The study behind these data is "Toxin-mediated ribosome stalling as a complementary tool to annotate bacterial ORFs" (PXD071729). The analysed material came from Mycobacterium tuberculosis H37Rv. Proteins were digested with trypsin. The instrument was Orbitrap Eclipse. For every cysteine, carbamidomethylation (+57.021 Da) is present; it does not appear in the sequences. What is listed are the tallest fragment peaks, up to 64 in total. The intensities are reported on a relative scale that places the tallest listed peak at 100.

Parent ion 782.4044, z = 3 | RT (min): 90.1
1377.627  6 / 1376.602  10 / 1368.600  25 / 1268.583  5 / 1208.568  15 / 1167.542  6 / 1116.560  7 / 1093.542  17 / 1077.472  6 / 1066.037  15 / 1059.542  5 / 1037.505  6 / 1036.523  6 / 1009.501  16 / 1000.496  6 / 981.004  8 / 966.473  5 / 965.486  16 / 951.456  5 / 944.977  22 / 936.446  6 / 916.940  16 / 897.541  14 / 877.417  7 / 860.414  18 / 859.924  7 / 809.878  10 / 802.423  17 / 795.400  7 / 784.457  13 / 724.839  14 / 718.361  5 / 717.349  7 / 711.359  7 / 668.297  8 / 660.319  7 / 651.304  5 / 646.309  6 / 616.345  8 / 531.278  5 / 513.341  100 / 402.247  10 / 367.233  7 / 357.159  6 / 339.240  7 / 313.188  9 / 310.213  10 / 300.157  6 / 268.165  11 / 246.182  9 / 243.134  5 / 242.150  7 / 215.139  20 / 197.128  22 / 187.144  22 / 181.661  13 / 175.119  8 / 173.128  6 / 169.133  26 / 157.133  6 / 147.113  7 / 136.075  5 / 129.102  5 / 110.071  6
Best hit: ITIEGIEHDSSHELGVDPGLVK
Chance of being right: 0.99
Modified residues: none
Formula: C102H165N27O36
Monoisotopic mass: 2344.1911 Da
Error: +0.1 ppm
Explained intensity: 53%
Backbone bonds with an ion: 12 of 21
Source protein: Endonuclease NucS (nucS, P9WIY5)
Measured neutral mass: 2344.191 Da
Residues whose order the peaks leave open: G5-I6, H8-H12, G15-D17, P18-L20
Fragment ions:
imm(H) 110.071
y1-H2O 129.102
y1 147.113
a2 187.144
b2-H2O 197.128
b2 215.139
int. IE 243.134
y2 246.182
int. PGL 268.165
int. IEG 300.157
b3-H2O 310.213
int. PGLV 367.233
y5 513.341
b12-H2O++ 651.304
b12++ 660.319
y14-NH3++ 718.361
b13++ 724.839
y8 784.457
y15++ 795.400
y16++ 859.924
y9 897.541
b17++ 916.940
y18++ 944.977
y19-H2O++ 1000.496
y19++ 1009.501
y20++ 1066.037
y21++ 1116.560